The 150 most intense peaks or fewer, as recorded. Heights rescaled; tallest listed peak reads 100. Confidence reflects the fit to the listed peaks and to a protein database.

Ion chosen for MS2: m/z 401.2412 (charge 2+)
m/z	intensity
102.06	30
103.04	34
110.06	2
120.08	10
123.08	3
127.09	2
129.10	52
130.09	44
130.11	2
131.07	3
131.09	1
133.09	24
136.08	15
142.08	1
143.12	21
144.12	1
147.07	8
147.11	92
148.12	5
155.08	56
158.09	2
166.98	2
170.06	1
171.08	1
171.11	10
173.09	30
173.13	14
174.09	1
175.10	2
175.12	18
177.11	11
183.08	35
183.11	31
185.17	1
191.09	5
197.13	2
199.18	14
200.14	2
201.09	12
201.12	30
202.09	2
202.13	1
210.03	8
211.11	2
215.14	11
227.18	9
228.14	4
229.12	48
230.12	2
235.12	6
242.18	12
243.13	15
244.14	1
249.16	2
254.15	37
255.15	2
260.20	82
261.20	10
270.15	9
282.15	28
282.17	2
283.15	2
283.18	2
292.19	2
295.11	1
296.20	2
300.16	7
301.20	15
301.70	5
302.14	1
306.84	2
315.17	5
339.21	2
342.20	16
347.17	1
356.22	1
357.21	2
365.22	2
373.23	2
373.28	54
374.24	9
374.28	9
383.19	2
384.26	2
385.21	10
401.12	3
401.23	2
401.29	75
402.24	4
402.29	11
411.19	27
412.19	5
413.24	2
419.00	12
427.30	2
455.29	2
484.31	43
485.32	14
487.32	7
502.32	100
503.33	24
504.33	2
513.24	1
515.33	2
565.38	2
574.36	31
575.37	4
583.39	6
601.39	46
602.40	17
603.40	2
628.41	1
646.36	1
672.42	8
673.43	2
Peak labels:
m/z 102.06: a1
m/z 129.10: y1-H2O
m/z 130.09: y1-NH3
m/z 130.11: y1-H2O 13C
m/z 131.09: y1-NH3 13C
m/z 143.12: AV-CO internal
m/z 144.12: AV-CO internal 13C
m/z 147.11: y1
m/z 148.12: y1 13C
m/z 171.11: AV internal
m/z 173.09: a2
m/z 174.09: a2 13C
m/z 183.08: b2-H2O
m/z 199.18: IL-CO internal
m/z 201.09: b2
m/z 201.12: VE-CO internal
m/z 202.09: b2 13C
m/z 202.13: VE-CO internal 13C
m/z 211.11: VE-H2O internal
m/z 215.14: EI-CO internal
m/z 227.18: IL internal
m/z 229.12: VE internal
m/z 230.12: VE internal 13C
m/z 242.18: y2-H2O
m/z 243.13: EI internal
m/z 244.14: EI internal 13C
m/z 260.20: y2
m/z 261.20: y2 13C
m/z 282.15: b3-H2O
m/z 283.15: b3-H2O 13C
m/z 292.19: y5-H2O^2
m/z 300.16: b3
m/z 301.20: y5^2
m/z 301.70: y5^2 13C
m/z 342.20: VEI internal
m/z 356.22: EIL internal
m/z 373.28: y3
m/z 374.28: y3 13C
m/z 411.19: b4-H2O
m/z 412.19: b4-H2O 13C
m/z 455.29: VEIL internal
m/z 484.31: y4-H2O
m/z 485.32: y4-H2O 13C
m/z 502.32: y4
m/z 503.33: y4 13C
m/z 601.39: y5
m/z 602.40: y5 13C
m/z 603.40: y5 13C2
m/z 672.42: y6
Peptide: EAVEILK [99%]
Modifications: none; Calculated monoisotopic mass: 800.4644 Da; Mass error: +4.3 ppm; Matched intensity: 65%; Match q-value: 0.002; Protein: Protein CotJC (cotJC, Q45538); Position in protein: 174-180; Measured neutral mass: 800.468 Da

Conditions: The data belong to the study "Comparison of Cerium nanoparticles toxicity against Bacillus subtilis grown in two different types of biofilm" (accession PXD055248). Source species: Bacillus subtilis. Sample details: strain: NCIB3610. Proteins were digested with trypsin. Measurements were performed with Q Exactive as the instrument.